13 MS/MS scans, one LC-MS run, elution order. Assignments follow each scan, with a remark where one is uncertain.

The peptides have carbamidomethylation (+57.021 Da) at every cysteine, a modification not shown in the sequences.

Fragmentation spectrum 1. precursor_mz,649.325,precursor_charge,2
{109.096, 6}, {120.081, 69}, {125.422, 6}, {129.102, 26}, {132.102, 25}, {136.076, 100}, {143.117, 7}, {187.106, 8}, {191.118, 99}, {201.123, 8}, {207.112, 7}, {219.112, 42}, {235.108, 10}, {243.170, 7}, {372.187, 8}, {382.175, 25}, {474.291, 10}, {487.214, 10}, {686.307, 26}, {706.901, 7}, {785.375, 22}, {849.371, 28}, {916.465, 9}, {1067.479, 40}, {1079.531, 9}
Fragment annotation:
136.076 → imm Y
191.118 → a2
120.081 → imm F
219.112 → b2
1067.479 → b9
382.175 → b3
235.108 → internal YA
474.291 → y4
487.214 → internal NEKN[Deamidated]
1079.531 → y9
916.465 → y8
372.187 → internal NEK
207.112 → internal YA-CO
Best hit: AFYAQNEKN[Deamidated]LV
Confidence: 70%
Other contenders: anything else 30%

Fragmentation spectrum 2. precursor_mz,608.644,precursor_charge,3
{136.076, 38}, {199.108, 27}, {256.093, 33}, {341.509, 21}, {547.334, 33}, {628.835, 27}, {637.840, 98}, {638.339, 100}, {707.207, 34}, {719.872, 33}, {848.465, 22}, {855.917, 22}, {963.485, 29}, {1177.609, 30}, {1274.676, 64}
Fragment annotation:
638.339 → y11++ isotope
637.840 → y11++
1274.676 → y11
136.076 → imm Y
547.334 → y4
1177.609 → y10
963.485 → y8
628.835 → y11-H2O++
199.108 → internal PT
855.917 → y15++
848.465 → y7
Best hit: LN[Deamidated]GTYPTIDSVDKFPR
Confidence: 90%

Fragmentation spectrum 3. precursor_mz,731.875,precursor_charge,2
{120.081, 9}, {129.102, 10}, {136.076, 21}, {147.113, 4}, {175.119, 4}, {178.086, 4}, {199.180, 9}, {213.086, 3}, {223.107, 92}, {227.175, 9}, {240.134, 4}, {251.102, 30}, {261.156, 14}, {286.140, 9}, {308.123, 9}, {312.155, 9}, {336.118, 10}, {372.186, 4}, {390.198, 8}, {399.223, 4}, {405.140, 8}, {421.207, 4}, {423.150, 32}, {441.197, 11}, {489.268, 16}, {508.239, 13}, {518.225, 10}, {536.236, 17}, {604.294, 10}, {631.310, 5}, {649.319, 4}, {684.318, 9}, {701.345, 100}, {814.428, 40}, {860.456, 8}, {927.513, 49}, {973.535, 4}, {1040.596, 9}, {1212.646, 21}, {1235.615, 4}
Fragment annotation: -
Best hit: unknown

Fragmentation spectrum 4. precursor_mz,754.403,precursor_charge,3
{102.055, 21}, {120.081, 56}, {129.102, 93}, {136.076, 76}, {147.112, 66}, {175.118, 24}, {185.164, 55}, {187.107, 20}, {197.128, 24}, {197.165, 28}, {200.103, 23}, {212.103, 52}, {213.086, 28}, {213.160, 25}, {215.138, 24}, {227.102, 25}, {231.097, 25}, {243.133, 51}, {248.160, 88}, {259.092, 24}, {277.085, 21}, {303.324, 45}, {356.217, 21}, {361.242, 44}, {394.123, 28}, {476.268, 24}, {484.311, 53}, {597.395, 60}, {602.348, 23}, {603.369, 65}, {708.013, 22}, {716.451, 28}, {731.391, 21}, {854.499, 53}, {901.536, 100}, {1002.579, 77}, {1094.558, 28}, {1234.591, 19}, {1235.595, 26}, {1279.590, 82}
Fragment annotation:
901.536 → y8
129.102 → y1-H2O
248.160 → y2
147.112 → y1
603.369 → y5
597.395 → b5
854.499 → b7
484.311 → b4
361.242 → y3
716.451 → y6
356.217 → internal LEI
102.055 → imm E
Best hit: KLEIIEQMEEN[Deamidated]GQIELLTK at M+2
Confidence: 75%
Other contenders: KLEIIEQMEENGQIELLTK at M+3 15%
A deamidated peptide is hard to tell from a heavier isotope of the unmodified one.

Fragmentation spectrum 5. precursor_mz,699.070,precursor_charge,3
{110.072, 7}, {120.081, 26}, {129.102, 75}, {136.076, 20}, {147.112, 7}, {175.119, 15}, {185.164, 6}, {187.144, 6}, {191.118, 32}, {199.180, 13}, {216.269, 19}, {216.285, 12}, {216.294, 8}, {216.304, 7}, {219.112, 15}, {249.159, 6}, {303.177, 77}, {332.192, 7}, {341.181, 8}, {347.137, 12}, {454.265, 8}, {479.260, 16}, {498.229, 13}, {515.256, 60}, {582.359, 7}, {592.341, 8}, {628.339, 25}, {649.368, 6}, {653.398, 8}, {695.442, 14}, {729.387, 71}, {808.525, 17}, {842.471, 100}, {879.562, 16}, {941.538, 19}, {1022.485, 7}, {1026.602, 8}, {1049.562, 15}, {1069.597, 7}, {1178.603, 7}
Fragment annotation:
842.471 → y7
303.177 → y2
729.387 → y6
515.256 → y4
628.339 → y5
941.538 → y8
808.525 → b8
879.562 → b9
175.119 → y1
695.442 → b7
199.180 → a2
498.229 → y4-NH3
347.137 → internal AM[Oxidation]Q
1026.602 → b10
341.181 → internal PSGV
454.265 → internal PSGVL
1069.597 → y9
Best hit: LLKPSGVLAM[Oxidation]QVITIPDQR
Confidence: 99%

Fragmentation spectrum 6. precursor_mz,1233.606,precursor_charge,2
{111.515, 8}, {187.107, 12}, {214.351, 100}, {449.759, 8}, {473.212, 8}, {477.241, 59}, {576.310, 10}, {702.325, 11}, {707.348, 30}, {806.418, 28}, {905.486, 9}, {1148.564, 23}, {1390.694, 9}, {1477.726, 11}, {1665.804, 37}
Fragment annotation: -
Best hit: none found

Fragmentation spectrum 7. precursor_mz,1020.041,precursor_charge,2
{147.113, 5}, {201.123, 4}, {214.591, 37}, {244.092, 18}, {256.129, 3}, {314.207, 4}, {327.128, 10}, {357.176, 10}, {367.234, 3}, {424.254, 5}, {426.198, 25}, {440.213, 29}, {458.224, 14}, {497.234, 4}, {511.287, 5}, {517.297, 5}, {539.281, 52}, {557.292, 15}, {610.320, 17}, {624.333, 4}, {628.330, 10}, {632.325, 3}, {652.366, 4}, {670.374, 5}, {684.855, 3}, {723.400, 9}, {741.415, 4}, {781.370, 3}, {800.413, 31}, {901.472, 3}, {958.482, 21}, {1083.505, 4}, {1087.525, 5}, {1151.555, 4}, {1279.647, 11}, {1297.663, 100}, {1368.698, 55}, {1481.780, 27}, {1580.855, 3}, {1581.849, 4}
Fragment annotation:
1297.663 → y13
1368.698 → y14
539.281 → b6-H2O
800.413 → y8
440.213 → b5-H2O
1481.780 → y15
958.482 → y10
244.092 → b3
557.292 → b6
458.224 → b5
1279.647 → y13-H2O
357.176 → b4
723.400 → b8-H2O
670.374 → b7
517.297 → y5
147.113 → y1
1087.525 → y11
314.207 → internal LTV
1581.849 → y16 isotope
741.415 → b8
652.366 → b7-H2O
201.123 → internal TV
632.325 → y6
1580.855 → y16
684.855 → y14++
256.129 → internal GTP
Best hit: DGALTVIAPLEGTPADEAGIK at M+1
Confidence: 99%

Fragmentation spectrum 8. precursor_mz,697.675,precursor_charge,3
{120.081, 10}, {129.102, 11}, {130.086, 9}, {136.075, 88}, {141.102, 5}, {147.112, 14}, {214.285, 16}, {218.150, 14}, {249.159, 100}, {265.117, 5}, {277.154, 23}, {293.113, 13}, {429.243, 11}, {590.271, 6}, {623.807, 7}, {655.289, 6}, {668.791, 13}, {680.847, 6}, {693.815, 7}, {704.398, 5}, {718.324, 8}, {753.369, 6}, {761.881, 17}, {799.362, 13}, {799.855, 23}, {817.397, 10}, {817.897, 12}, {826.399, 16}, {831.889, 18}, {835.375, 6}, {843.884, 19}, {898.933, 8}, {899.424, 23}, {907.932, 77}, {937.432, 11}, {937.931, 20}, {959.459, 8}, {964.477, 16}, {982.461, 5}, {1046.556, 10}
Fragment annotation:
249.159 → a2
136.075 → imm Y
907.932 → y16++
277.154 → b2
899.424 → y16-NH3++
761.881 → y14++
826.399 → y15++
964.477 → y17++
218.150 → y2
147.112 → y1
293.113 → internal YE
817.897 → y15-H2O++ isotope
429.243 → y4
129.102 → y1-H2O
817.397 → y15-H2O++
130.086 → y1-NH3
898.933 → y16-H2O++
623.807 → y12++
753.369 → y14-NH3++
265.117 → internal YE-CO
Best hit: YIYEYLGGPIEVINPNAK + a calcium ion in place of two protons (+37.947 Da) (site open)
Confidence: 90%

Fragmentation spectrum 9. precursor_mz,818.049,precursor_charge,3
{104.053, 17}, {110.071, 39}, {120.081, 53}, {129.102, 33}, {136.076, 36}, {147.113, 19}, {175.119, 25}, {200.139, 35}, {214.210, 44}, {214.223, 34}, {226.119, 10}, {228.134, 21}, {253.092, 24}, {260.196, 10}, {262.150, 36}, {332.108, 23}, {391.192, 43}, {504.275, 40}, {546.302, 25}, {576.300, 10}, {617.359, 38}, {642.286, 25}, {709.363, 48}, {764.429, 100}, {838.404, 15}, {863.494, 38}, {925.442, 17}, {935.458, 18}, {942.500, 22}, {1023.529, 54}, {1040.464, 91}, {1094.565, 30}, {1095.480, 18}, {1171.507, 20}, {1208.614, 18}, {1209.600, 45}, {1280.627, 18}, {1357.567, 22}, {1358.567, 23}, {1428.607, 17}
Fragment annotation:
764.429 → y6
1040.464 → b8
1023.529 → y8
120.081 → imm F
709.363 → b5
1209.600 → y10
391.192 → y3
504.275 → y4
617.359 → y5
863.494 → y7
262.150 → y2
136.076 → imm Y
1094.565 → y9
546.302 → b4
175.119 → y1
332.108 → internal SED
1358.567 → b11 isotope
1357.567 → b11
1171.507 → b9
1280.627 → y11
104.053 → imm M
1428.607 → b12
925.442 → b7
Best hit: REFLYSEDMADACVFLLESR at M+1
Confidence: 99%

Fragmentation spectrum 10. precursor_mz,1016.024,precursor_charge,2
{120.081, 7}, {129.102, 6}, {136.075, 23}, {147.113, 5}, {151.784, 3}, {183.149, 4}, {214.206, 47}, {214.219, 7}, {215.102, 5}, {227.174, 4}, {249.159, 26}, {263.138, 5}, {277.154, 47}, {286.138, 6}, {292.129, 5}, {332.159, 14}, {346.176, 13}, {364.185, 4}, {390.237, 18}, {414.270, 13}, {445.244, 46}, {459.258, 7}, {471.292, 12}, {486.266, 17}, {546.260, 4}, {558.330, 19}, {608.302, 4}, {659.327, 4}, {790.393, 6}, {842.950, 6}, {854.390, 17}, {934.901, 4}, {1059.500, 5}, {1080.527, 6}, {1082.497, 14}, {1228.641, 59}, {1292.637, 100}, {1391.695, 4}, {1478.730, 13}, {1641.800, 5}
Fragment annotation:
1292.637 → y12
277.154 → b2
249.159 → a2
136.075 → imm Y
390.237 → b3
854.390 → y8
1082.497 → y10
346.176 → internal LYS-H2O
1478.730 → y14
286.138 → internal LDG
129.102 → y1-H2O
147.113 → y1
1641.800 → y15
227.174 → internal LL
1391.695 → y13
364.185 → internal LYS
Best hit: YLLYSVPILDGSM[Dioxidation]LTDAK
Confidence: 40%
Other contenders: anything else 60%

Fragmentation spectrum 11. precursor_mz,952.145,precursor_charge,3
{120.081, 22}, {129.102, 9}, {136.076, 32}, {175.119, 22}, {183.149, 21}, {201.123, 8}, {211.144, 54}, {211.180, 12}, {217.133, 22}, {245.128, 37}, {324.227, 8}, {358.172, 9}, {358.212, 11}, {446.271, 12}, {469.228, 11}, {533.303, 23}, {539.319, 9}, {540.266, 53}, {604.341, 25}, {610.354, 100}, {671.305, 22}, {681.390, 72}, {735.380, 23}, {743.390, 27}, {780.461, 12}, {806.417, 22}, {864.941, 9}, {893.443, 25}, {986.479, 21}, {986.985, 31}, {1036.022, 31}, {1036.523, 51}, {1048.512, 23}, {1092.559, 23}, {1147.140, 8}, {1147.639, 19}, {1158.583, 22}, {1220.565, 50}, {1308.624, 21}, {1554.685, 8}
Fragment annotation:
610.354 → b6
681.390 → b7
211.144 → b2
1220.565 → y12
245.128 → internal PF
136.076 → imm Y
604.341 → y6
533.303 → y5
1048.512 → y10
735.380 → y7
217.133 → internal PF-CO
806.417 → y8
120.081 → imm F
175.119 → y1
183.149 → a2
446.271 → y4
780.461 → b8
358.212 → internal PFI
539.319 → b5
358.172 → internal SQAA
201.123 → internal IS
324.227 → b3
1554.685 → y15
Best hit: [Delta:H(2)C(2)]-LAISQAAVPFIYGNYGDQNAMASGITR
Confidence: 80%
Other contenders: [Delta:H(2)C(2)]-LAISQAAVPFIYGNYGDQNAMASGLTR 10%
Leucine and isoleucine cannot be told apart here.

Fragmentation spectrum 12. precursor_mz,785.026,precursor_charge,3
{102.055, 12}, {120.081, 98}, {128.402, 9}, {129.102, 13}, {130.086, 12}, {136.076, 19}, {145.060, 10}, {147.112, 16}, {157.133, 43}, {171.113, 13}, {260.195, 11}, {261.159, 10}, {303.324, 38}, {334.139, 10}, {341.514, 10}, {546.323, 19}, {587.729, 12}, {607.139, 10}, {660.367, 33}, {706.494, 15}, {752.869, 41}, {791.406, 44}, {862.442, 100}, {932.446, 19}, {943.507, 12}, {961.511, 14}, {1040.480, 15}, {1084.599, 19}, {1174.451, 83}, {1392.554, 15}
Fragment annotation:
862.442 → y8
120.081 → imm F
1174.451 → b11
791.406 → y7
660.367 → y6
546.323 → y5
932.446 → y17++
147.112 → y1
1392.554 → b13
1040.480 → y19++
961.511 → y9
129.102 → y1-H2O
171.113 → internal AV
102.055 → imm E
943.507 → y9-H2O
130.086 → y1-NH3
260.195 → y2
145.060 → b2
334.139 → internal ADF
261.159 → internal FI
Best hit: SGESEDTFIADFAVAMNTGQIK, carrying a sodium ion in place of a proton (+21.982 Da) at an undetermined site
Confidence: 90%

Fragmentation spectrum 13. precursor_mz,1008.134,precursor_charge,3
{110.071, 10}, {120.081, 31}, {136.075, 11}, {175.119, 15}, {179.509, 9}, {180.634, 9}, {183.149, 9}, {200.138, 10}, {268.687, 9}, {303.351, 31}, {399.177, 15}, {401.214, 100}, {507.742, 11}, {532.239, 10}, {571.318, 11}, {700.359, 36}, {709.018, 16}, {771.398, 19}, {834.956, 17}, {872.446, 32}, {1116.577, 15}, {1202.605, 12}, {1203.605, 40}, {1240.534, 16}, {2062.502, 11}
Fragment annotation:
401.214 → y3
700.359 → y6
872.446 → y8
120.081 → imm F
771.398 → y7
1116.577 → y10
175.119 → y1
136.075 → imm Y
571.318 → y5
Best hit: SAYDVTMEALEIGGFSSM[Oxidation]MITAEGIPER at M+1
Confidence: 45%
Other contenders: SAYDVTM[Oxidation]EALEIGGFSSMMITAEGIPER at M+1 40%; anything else 15%
The peaks do not settle the modification site.

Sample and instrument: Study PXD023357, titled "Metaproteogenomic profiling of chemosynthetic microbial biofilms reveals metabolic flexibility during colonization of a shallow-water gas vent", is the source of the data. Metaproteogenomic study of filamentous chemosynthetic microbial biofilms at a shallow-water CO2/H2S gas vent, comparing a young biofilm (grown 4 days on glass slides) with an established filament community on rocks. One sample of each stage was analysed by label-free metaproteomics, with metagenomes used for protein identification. Sample conditions: organism: microbial mat metagenome (Epsilon- and Gammaproteobacteria); material: filamentous microbial biofilm; setting: shallow-water marine gas vent, about 3 m depth; extract: total protein, Laemmli buffer and urea, in-gel trypsin digest; method: label-free nanoLC-MS/MS, C18, Q Exactive HF, data-dependent acquisition. Enzyme used for proteolysis: trypsin.